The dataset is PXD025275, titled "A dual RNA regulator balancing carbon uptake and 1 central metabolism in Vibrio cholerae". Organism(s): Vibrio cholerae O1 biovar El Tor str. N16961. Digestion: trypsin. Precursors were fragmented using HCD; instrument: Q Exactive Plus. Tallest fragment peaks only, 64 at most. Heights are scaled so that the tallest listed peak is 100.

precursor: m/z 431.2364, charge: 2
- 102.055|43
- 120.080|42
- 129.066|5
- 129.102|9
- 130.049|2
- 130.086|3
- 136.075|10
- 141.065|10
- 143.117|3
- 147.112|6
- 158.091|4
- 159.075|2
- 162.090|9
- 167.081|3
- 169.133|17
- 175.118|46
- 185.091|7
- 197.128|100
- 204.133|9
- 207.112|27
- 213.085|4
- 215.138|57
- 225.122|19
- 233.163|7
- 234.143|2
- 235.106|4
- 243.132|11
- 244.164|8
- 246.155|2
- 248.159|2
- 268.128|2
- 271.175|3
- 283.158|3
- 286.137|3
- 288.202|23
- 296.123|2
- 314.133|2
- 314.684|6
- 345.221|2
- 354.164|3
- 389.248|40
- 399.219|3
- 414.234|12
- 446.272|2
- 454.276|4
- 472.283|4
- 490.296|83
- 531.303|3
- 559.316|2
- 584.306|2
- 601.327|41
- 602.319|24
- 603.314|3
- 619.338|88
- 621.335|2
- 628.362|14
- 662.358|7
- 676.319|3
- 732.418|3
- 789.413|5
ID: ELETTLR
Certainty: 0.99
Modified residues: none
Chemical formula: C36H64N10O14
Monoisotopic mass: 860.4603 Da
Bond coverage: 6 of 6
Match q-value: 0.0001
Organism: Vibrio cholerae
Observed mass: 860.458 Da
Fragment annotation:
- 102.055|43 a1
- 120.080|42 unassigned
- 129.066|5 unassigned
- 129.102|9 unassigned
- 130.049|2 unassigned
- 130.086|3 unassigned
- 136.075|10 unassigned
- 141.065|10 unassigned
- 143.117|3 unassigned
- 147.112|6 unassigned
- 158.091|4 y1-NH3
- 159.075|2 unassigned
- 162.090|9 unassigned
- 167.081|3 unassigned
- 169.133|17 unassigned
- 175.118|46 y1
- 185.091|7 unassigned
- 197.128|100 unassigned
- 204.133|9 unassigned
- 207.112|27 unassigned
- 213.085|4 unassigned
- 215.138|57 a2
- 225.122|19 b2-H2O
- 233.163|7 unassigned
- 234.143|2 unassigned
- 235.106|4 unassigned
- 243.132|11 b2
- 244.164|8 unassigned
- 246.155|2 unassigned
- 248.159|2 unassigned
- 268.128|2 unassigned
- 271.175|3 y2-NH3
- 283.158|3 unassigned
- 286.137|3 unassigned
- 288.202|23 y2
- 296.123|2 unassigned
- 314.133|2 unassigned
- 314.684|6 unassigned
- 345.221|2 unassigned
- 354.164|3 b3-H2O
- 389.248|40 y3
- 399.219|3 unassigned
- 414.234|12 unassigned
- 446.272|2 unassigned
- 454.276|4 unassigned
- 472.283|4 y4-H2O
- 490.296|83 y4
- 531.303|3 unassigned
- 559.316|2 unassigned
- 584.306|2 unassigned
- 601.327|41 y5-H2O
- 602.319|24 unassigned
- 603.314|3 unassigned
- 619.338|88 y5
- 621.335|2 unassigned
- 628.362|14 unassigned
- 662.358|7 unassigned
- 676.319|3 unassigned
- 732.418|3 y6
- 789.413|5 unassigned